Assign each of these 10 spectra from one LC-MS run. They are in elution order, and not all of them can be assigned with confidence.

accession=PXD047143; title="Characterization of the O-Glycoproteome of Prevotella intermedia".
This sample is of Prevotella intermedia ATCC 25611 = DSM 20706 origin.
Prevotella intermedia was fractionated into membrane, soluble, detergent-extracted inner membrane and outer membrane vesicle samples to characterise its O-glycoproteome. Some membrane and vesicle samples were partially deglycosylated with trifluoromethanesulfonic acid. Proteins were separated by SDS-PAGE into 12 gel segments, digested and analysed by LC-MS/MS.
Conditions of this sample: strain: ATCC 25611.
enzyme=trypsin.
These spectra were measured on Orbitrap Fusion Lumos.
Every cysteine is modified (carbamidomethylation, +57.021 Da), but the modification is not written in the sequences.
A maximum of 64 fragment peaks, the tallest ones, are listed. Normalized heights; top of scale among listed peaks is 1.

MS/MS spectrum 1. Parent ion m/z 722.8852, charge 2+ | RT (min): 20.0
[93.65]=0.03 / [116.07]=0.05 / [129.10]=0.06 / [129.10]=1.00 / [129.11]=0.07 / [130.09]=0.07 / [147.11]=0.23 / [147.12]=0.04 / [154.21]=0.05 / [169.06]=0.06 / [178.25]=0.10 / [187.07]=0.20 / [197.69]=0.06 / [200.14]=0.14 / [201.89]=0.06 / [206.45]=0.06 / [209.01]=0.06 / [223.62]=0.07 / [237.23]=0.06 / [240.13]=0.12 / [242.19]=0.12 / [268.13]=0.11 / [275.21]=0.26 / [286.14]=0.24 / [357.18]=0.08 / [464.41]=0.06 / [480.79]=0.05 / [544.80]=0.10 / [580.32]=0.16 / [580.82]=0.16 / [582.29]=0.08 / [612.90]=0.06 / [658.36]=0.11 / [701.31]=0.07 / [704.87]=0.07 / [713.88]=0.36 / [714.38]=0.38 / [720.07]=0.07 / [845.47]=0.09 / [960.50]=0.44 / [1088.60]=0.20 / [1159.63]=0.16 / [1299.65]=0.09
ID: EGVAKDE[Methyl]AENLKK - uncertain; or EGVAKDEAE[Methyl]NLKK - uncertain
Peak annotations (best match): 129.10: y1-H2O | 130.09: y1-NH3 | 147.11: y1 | 169.06: b2-H2O | 187.07: b2 | 200.14: int. AK | 242.19: int. LK | 268.13: b3-H2O | 275.21: y2 | 286.14: b3 | 357.18: b4 | 544.80: y9++ | 580.32: y10++ | 580.82: y10++ isotope | 582.29: b6-H2O | 658.36: y12++ | 713.88: parent-H2O++ | 714.38: parent-H2O++ isotope | 845.47: y7 | 960.50: y8 | 1088.60: y9 | 1159.63: y10

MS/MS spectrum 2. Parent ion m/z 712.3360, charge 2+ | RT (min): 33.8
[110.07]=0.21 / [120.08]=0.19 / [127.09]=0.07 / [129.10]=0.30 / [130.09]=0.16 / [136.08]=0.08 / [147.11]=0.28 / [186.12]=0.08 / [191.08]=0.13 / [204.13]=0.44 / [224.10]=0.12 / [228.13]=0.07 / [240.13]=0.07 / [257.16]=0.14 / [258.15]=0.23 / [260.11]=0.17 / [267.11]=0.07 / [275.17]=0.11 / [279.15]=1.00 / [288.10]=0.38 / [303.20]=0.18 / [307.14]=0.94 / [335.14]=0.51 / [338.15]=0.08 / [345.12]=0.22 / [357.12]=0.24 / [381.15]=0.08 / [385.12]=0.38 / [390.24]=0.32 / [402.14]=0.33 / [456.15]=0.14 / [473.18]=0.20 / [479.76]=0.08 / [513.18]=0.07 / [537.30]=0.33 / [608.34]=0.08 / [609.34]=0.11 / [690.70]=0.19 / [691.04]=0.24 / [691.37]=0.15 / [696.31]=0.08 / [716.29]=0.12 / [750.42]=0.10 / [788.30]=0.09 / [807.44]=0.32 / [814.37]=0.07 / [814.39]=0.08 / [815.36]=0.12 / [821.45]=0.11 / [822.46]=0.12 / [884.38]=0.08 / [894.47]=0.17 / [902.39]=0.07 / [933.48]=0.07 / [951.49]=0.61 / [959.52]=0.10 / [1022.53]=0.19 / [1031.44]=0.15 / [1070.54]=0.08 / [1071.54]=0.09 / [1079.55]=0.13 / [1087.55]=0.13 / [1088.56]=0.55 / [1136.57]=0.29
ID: [Delta:H(2)C(2)]-M[Oxidation]NGGAGSGGGVFSVGK - favoured
Peak annotations: 120.08: imm(F) | 129.10: y1-H2O | 130.09: y1-NH3 | 147.11: y1 | 186.12: y2-H2O | 204.13: y2 | 224.10: b2-CH4SO | 260.11: a2 | 288.10: b2 | 303.20: y3 | 338.15: b4-CH4SO | 345.12: b3 | 385.12: b4-NH3 | 390.24: y4 | 402.14: b4 | 456.15: b5-NH3 | 473.18: b5 | 513.18: b6-NH3 | 537.30: y5 | 750.42: y8 | 788.30: b10 | 807.44: y9 | 894.47: y10 | 933.48: y11-H2O | 951.49: y11 | 1022.53: y12 | 1079.55: y13 | 1136.57: y14

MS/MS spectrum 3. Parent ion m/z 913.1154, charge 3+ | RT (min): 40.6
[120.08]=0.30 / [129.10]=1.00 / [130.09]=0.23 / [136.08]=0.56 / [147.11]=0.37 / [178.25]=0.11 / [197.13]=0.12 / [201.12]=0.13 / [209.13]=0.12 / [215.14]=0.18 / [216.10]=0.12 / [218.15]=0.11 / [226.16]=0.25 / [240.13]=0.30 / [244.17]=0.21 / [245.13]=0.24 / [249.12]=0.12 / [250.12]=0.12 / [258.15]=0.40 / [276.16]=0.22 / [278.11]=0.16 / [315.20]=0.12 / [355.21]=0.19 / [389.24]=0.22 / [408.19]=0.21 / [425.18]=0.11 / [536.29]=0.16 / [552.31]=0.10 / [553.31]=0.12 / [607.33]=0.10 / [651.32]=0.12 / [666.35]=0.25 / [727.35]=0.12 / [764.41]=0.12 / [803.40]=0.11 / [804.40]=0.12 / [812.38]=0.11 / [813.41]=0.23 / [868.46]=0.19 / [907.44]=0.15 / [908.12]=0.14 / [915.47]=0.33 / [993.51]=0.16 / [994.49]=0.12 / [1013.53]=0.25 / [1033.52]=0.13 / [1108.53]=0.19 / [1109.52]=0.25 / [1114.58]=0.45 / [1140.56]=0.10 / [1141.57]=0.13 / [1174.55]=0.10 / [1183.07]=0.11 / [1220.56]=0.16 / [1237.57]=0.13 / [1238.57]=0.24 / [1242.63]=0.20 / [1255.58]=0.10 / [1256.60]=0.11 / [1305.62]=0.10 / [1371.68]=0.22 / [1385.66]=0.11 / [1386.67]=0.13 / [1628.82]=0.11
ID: KPFYN[Deamidated]ITEDEKEQTVTFNYLEK - secure
Elemental formula: C125H185N27O42
Monoisotopic mass: 2736.3170 Da
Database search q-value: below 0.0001
Peak annotations: 120.08: imm(F) | 129.10: y1-H2O | 130.09: y1-NH3 | 136.08: imm(Y) | 147.11: y1 | 197.13: int. IT-H2O | 201.12: int. TV | 209.13: b2-NH3 | 215.14: int. IT | 226.16: b2 | 245.13: int. PF | 249.12: int. TF | 250.12: int. NY-CO | 258.15: y2-H2O | 276.16: y2 | 278.11: int. NY | 355.21: b3-H2O | 389.24: y3 | 408.19: int. PFY | 425.18: int. FNY | 536.29: b4 | 552.31: y4 | 651.32: b5 | 666.35: y5 | 764.41: b6 | 812.38: b13++ | 813.41: y6 | 907.44: parent-NH3+++ | 994.49: b8 | 1013.53: y8 | 1109.52: b9 | 1114.58: y9 | 1174.55: y19-NH3++ | 1183.07: y19++ | 1220.56: b10-H2O | 1238.57: b10 | 1242.63: y10 | 1256.60: y20++ | 1371.68: y11 | 1628.82: y13

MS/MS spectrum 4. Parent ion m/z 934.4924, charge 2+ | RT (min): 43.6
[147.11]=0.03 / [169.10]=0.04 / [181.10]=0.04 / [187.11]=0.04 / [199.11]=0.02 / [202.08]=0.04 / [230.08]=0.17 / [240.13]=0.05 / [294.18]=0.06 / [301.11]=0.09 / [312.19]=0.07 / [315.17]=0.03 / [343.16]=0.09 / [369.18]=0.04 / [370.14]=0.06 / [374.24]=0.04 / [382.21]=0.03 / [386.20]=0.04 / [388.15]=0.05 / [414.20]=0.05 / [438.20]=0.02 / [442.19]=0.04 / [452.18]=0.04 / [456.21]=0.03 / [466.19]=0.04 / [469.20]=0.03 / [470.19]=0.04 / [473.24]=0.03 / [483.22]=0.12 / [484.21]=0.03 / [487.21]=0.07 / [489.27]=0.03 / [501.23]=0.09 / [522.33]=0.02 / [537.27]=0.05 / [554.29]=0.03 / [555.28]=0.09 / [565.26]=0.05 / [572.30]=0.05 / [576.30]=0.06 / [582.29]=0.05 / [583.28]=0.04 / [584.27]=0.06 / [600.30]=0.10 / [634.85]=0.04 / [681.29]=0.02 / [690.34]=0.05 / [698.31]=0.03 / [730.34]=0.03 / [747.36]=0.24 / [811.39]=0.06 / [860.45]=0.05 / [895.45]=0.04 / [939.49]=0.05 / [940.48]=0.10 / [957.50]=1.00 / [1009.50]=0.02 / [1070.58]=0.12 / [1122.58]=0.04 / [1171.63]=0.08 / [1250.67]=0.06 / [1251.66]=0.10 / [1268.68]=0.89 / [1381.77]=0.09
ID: VSAN[Deamidated]NLPTLPIGNSDNLK - favoured; or VSANN[Deamidated]LPTLPIGNSDNLK - outside chance
Peak annotations (best match): 147.11: y1 | 169.10: b2-H2O | 181.10: int. PT-H2O | 187.11: b2 | 199.11: int. PT | 202.08: int. NS | 230.08: int. N[Deamidated]N | 240.13: b3-H2O | 294.18: int. LPT-H2O | 301.11: int. AN[Deamidated]N | 312.19: int. LPT | 343.16: int. N[Deamidated]NL | 374.24: y3 | 382.21: int. PIGN | 388.15: int. SAN[Deamidated]N | 414.20: int. AN[Deamidated]NL | 469.20: b5-H2O | 470.19: b5-NH3 | 487.21: b5 | 489.27: y4 | 522.33: int. PTLPI | 572.30: a6 | 576.30: y5 | 582.29: b6-H2O | 583.28: b6-NH3 | 584.27: int. PIGNSD | 600.30: b6 | 634.85: y12++ | 690.34: y6 | 730.34: y7-NH3 | 747.36: y7 | 860.45: y8 | 939.49: y9-H2O | 940.48: y9-NH3 | 957.50: y9 | 1070.58: y10 | 1171.63: y11 | 1250.67: y12-H2O | 1251.66: y12-NH3 | 1268.68: y12 | 1381.77: y13

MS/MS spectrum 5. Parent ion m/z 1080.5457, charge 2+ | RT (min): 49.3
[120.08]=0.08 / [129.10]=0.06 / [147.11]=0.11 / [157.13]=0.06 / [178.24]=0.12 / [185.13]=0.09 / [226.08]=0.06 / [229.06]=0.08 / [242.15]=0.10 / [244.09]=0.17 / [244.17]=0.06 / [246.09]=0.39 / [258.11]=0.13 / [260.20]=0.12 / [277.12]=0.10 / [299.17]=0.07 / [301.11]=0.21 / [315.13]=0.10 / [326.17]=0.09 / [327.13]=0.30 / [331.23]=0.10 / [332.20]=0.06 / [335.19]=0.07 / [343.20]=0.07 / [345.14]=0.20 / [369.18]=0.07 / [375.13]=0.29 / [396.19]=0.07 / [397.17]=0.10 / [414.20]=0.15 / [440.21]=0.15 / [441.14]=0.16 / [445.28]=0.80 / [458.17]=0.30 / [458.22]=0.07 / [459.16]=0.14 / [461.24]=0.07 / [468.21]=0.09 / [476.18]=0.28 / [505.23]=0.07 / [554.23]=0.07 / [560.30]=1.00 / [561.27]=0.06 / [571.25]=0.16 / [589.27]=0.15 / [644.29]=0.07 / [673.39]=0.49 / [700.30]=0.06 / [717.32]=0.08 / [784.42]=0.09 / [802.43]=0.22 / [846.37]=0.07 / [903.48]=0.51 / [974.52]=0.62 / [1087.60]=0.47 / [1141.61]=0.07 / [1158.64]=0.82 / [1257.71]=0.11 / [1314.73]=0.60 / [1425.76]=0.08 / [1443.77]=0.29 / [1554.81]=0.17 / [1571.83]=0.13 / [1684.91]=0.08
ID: MNETLQEGVALATEIN[Deamidated]NALK - secure
Elemental formula: C91H154N24O34S
Monoisotopic mass: 2159.0780 Da
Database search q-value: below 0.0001
Peak annotations: 129.10: y1-H2O | 147.11: y1 | 157.13: int. AL-CO | 185.13: int. AL | 226.08: int. NE-H2O | 229.06: b2-NH3 | 242.15: int. LQ | 244.09: int. NE | 246.09: b2 | 258.11: int. QE | 260.20: y2 | 299.17: int. NAL | 301.11: int. N[Deamidated]NA | 315.13: int. QEG | 327.13: int. NET-H2O | 331.23: y3 | 343.20: int. TLQ | 345.14: int. NET | 375.13: b3 | 414.20: int. QEGV | 445.28: y4 | 458.17: b4-H2O | 458.22: int. NETL | 459.16: b4-NH3 | 476.18: b4 | 560.30: y5 | 561.27: a5 | 571.25: b5-H2O | 589.27: b5 | 673.39: y6 | 700.30: b6-NH3 | 717.32: b6 | 784.42: y7-H2O | 802.43: y7 | 846.37: b7 | 903.48: y8 | 974.52: y9 | 1087.60: y10 | 1141.61: y11-NH3 | 1158.64: y11 | 1257.71: y12 | 1314.73: y13 | 1425.76: y14-H2O | 1443.77: y14 | 1554.81: y15-NH3 | 1571.83: y15 | 1684.91: y16

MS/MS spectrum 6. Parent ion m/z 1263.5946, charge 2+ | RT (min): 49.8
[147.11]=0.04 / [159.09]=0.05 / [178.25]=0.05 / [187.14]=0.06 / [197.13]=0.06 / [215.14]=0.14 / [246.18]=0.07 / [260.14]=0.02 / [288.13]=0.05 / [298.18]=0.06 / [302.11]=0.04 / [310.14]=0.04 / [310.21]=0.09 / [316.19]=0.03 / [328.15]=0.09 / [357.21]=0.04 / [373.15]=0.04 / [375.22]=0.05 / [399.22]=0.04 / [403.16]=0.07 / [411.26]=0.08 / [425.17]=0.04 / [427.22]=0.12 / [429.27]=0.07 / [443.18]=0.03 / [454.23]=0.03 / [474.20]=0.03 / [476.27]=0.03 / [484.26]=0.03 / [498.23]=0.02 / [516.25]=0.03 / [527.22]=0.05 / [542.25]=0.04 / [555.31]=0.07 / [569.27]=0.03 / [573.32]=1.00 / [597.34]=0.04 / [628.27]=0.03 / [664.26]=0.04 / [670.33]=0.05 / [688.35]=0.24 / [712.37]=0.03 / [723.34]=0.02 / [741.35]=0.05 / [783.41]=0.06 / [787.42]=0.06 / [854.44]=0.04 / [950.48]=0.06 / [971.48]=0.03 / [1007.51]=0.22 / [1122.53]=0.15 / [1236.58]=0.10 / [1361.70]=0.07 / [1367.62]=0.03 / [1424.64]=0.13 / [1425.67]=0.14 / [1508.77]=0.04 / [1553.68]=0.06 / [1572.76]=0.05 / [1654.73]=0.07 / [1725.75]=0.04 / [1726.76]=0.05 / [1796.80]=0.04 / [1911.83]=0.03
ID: LTLTWDAATEGMNN[Deamidated]GYVDPTEVK - secure
Elemental formula: C110H168N26O40S
Monoisotopic mass: 2525.1632 Da
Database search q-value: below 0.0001
Peak annotations: 147.11: y1 | 159.09: imm(W) | 187.14: a2 | 197.13: b2-H2O | 215.14: b2 | 246.18: y2 | 260.14: int. TW-CO | 288.13: int. TW | 298.18: int. TLT-H2O | 302.11: int. WD | 310.14: int. PTE-H2O | 310.21: b3-H2O | 316.19: int. TLT | 328.15: int. PTE | 357.21: y3-H2O | 373.15: int. WDA | 375.22: y3 | 403.16: int. TWD | 411.26: b4-H2O | 427.22: int. PTEV | 429.27: b4 | 443.18: int. DPTE | 474.20: int. TWDA | 476.27: y4 | 516.25: int. LTWD | 555.31: y5-H2O | 573.32: y5 | 597.34: b5-H2O | 688.35: y6 | 712.37: b6-H2O | 783.41: b7-H2O | 787.42: y7 | 854.44: b8-H2O | 950.48: y8 | 1007.51: y9 | 1122.53: y10 | 1236.58: y11 | 1367.62: y12 | 1424.64: y13 | 1553.68: y14 | 1654.73: y15 | 1725.75: y16 | 1726.76: y16 isotope | 1796.80: y17 | 1911.83: y18

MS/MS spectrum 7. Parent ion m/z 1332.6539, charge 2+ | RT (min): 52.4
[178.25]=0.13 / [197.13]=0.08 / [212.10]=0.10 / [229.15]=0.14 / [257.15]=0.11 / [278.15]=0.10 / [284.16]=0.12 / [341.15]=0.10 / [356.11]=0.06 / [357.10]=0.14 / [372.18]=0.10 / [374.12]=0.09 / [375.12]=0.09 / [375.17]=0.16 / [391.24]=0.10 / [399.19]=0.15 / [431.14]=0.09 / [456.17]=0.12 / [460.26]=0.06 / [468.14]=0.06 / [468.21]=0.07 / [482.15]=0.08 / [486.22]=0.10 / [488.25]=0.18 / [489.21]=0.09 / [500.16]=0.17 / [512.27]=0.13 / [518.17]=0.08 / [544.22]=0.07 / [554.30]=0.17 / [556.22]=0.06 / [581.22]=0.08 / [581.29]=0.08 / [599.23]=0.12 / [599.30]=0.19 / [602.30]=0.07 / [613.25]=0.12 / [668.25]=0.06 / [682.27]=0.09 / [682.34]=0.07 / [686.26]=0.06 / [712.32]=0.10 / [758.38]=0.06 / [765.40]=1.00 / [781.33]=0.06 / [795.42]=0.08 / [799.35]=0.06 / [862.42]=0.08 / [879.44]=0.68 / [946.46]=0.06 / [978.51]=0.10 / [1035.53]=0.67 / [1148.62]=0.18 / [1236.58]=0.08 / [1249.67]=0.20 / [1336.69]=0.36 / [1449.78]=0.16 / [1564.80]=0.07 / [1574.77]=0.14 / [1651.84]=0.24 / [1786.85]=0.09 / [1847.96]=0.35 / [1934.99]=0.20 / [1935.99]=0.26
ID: IE[Methyl]DDGSVSPVSDISTLGVNPNYLMK - probable
Elemental formula: C115H186N28O42S
Monoisotopic mass: 2663.3000 Da
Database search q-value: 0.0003
Peak annotations: 197.13: int. PV | 212.10: int. NP | 229.15: a2 | 257.15: b2 | 278.15: y2 | 284.16: int. VSP | 356.11: int. E[Methyl]DD-H2O | 372.18: b3 | 374.12: int. E[Methyl]DD | 375.12: int. DDGS | 375.17: int. PNY | 391.24: y3 | 399.19: int. PVSD | 431.14: int. E[Methyl]DDG | 488.25: int. PNYL | 489.21: int. NPNY | 512.27: int. PVSDI | 544.22: b5 | 554.30: y4 | 599.30: int. PVSDIS | 613.25: b6-H2O | 712.32: b7-H2O | 765.40: y6 | 799.35: b8-H2O | 862.42: y7-NH3 | 879.44: y7 | 978.51: y8 | 1035.53: y9 | 1148.62: y10 | 1249.67: y11 | 1336.69: y12 | 1449.78: y13 | 1564.80: y14 | 1651.84: y15 | 1847.96: y17 | 1934.99: y18 | 1935.99: y18 isotope

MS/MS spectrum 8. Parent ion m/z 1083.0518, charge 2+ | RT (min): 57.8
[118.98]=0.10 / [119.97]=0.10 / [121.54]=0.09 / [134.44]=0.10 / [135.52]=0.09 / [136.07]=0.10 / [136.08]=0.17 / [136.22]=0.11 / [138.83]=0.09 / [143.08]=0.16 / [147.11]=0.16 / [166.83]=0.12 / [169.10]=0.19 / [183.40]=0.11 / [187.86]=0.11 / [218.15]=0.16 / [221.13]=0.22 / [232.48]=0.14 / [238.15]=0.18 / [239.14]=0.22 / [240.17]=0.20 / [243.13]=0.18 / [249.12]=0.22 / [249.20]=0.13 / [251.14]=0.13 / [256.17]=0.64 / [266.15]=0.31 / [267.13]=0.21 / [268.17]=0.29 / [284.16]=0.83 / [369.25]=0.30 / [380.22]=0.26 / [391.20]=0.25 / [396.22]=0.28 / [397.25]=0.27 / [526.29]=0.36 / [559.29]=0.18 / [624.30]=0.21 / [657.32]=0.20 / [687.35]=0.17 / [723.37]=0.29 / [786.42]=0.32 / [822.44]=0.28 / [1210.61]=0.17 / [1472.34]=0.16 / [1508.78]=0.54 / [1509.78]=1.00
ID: [Acetyl]-QLIEMPALNYQVVNEYAK - favoured
Peak annotations: 136.08: imm(Y) | 143.08: a1 | 147.11: y1 | 169.10: int. PA | 218.15: y2 | 243.13: int. IE | 256.17: a2 | 266.15: b2-H2O | 267.13: b2-NH3 | 284.16: b2 | 369.25: a3 | 380.22: b3-NH3 | 391.20: int. LNY | 396.22: int. PALN | 397.25: b3 | 526.29: b4 | 559.29: int. PALNY | 624.30: y5 | 657.32: b5 | 687.35: int. PALNYQ | 723.37: y6 | 822.44: y7 | 1508.78: y13

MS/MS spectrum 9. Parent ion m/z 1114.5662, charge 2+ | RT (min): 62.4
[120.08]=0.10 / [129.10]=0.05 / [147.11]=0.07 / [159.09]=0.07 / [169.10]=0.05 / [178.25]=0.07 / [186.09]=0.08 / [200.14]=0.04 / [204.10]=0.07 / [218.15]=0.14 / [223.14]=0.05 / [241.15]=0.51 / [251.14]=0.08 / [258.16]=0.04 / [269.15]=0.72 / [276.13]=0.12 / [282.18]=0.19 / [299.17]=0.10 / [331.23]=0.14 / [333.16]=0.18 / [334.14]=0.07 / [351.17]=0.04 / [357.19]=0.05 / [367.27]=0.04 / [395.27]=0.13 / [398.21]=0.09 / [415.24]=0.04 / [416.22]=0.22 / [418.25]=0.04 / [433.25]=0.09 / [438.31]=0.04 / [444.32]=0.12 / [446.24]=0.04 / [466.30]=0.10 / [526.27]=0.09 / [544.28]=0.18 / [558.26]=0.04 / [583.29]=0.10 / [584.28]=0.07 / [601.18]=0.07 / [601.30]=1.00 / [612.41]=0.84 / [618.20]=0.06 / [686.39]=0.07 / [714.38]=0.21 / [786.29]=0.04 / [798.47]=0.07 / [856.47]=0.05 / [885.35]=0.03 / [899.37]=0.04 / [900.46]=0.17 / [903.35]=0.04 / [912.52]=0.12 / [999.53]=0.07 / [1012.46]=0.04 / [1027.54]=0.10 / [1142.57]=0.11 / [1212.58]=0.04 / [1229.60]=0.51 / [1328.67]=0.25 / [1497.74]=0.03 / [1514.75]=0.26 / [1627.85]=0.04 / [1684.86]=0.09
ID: [Delta:H(2)C(2)]-ELFQGLWVSDDNGEPALLAK - probable
Monoisotopic mass: 2227.1161 Da
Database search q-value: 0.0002
Peak annotations: 120.08: imm(F) | 129.10: y1-H2O | 147.11: y1 | 159.09: imm(W) | 169.10: int. PA | 186.09: int. QG | 200.14: y2-H2O | 218.15: y2 | 241.15: a2 | 251.14: b2-H2O | 269.15: b2 | 276.13: int. FQ | 282.18: int. PAL | 299.17: int. QGL | 331.23: y3 | 333.16: int. FQG | 357.19: int. GLW | 395.27: int. PALL | 398.21: b3-H2O | 416.22: b3 | 444.32: y4 | 446.24: int. LFQG | 466.30: int. PALLA | 526.27: b4-H2O | 544.28: b4 | 583.29: b5-H2O | 601.30: b5 | 612.41: y6 | 686.39: a6 | 714.38: b6 | 798.47: y8 | 900.46: b7 | 912.52: y9 | 999.53: b8 | 1027.54: y10 | 1142.57: y11 | 1212.58: y12-NH3 | 1229.60: y12 | 1328.67: y13 | 1514.75: y14 | 1627.85: y15 | 1684.86: y16

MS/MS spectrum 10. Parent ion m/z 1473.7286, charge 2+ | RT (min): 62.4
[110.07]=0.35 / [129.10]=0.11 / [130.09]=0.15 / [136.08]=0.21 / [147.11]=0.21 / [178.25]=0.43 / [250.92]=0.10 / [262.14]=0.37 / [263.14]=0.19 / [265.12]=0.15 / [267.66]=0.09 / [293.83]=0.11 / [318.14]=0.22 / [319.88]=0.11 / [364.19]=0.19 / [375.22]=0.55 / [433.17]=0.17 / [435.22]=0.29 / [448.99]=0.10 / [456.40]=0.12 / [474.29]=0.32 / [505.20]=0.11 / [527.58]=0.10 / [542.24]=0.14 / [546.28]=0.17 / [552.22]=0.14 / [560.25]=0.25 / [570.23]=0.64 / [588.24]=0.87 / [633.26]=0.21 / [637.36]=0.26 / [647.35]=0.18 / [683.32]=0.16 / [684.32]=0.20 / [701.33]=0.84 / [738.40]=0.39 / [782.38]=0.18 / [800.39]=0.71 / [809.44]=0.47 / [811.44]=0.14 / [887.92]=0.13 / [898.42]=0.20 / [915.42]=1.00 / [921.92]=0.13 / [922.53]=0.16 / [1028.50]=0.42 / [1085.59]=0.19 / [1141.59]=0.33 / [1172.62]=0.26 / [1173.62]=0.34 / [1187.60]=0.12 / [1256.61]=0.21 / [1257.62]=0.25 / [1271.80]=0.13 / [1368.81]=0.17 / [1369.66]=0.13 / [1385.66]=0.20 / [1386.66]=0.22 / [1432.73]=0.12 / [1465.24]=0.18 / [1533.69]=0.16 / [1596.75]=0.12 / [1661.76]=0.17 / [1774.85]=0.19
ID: unassigned